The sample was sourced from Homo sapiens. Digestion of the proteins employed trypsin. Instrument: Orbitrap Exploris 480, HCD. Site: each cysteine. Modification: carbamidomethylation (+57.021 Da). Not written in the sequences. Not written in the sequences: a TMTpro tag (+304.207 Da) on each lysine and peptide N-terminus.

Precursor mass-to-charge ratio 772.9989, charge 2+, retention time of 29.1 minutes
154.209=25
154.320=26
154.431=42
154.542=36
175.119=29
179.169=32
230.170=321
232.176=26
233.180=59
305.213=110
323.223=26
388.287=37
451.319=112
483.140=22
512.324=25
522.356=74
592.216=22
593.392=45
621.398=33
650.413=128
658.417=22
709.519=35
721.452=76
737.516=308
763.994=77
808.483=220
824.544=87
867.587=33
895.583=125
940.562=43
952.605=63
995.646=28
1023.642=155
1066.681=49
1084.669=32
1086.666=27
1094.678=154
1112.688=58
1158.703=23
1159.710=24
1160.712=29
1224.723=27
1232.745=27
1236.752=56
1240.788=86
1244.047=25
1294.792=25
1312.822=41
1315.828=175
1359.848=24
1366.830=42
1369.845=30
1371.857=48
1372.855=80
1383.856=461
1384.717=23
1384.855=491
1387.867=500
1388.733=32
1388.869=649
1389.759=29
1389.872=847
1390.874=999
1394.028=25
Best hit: KSAGAAK
Est. probability: 0.99
PTMs: only the fixed ones
Explained intensity: 25%
Bond coverage: 6 of 6
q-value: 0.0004
From protein: Histone H1.4 (H1-4, P10412)
Protein's organism: Homo sapiens
Precursor neutral mass: 1543.983 Da
Stretches of unproven order: none
Peak identities:
* 451.319 = y1+
* 522.356 = y2+
* 593.392 = y3+
* 650.413 = y4+
* 721.452 = y5+
* 808.483 = y6+
* 737.516 = b1+
* 824.544 = b2+
* 895.583 = b3+
* 952.605 = b4+
* 1023.642 = b5+
* 512.324 = b5++
* 1094.678 = b6+
* 709.519 = a1+
* 867.587 = a3+
* 995.646 = a5+
* 1066.681 = a6+
* 763.994 = parent-H2O++
* 305.213 = intact tag